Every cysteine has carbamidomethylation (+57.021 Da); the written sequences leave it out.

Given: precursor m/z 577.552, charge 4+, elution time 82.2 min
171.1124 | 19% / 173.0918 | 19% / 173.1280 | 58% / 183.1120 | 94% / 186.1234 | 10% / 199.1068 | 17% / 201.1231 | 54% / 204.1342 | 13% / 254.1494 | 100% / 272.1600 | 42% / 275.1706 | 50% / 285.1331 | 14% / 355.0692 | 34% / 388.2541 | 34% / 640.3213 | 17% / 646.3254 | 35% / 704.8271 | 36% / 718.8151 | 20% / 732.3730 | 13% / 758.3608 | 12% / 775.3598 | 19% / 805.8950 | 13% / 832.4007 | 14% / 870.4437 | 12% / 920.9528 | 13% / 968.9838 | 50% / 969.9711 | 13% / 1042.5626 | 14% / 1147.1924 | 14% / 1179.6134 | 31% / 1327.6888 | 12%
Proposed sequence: VTAVPTQFHFHSTSEHLLAGK (confidence 99%)
Theoretical neutral mass: 2306.1808 Da
Cleavages seen: 8 of 20
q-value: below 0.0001
Residues the ladder does not order: V1-T2, P5-F8, H9-F10, H11-L17, G20-K21
Annotated peaks:
254.15,b3-H2O
183.11,b2-H2O
173.13,a2
201.12,b2
275.17,y3
968.98,y17++
272.16,b3
646.33,y17+++
388.25,y4
1179.61,y11
173.09,int. TA
171.11,int. AV
199.11,int. PT
285.13,int. FH
732.37,y13++
204.13,y2
758.36,int. PTQFHF
186.12,y2-H2O

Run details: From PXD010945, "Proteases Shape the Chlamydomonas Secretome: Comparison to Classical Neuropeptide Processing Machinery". Sample organism: Chlamydomonas reinhardtii. Soluble mating secretome separated by SDS-PAGE, gel slices in-gel digested with trypsin; nanoUPLC C18 reversed-phase, 3-35% acetonitrile gradient, Orbitrap Fusion DDA; Mascot search. Experimental condition: material: soluble secretome of mating gametes; extract: SDS-PAGE gel slice, tryptic digest. Enzyme: trypsin. Data acquired on Orbitrap Fusion.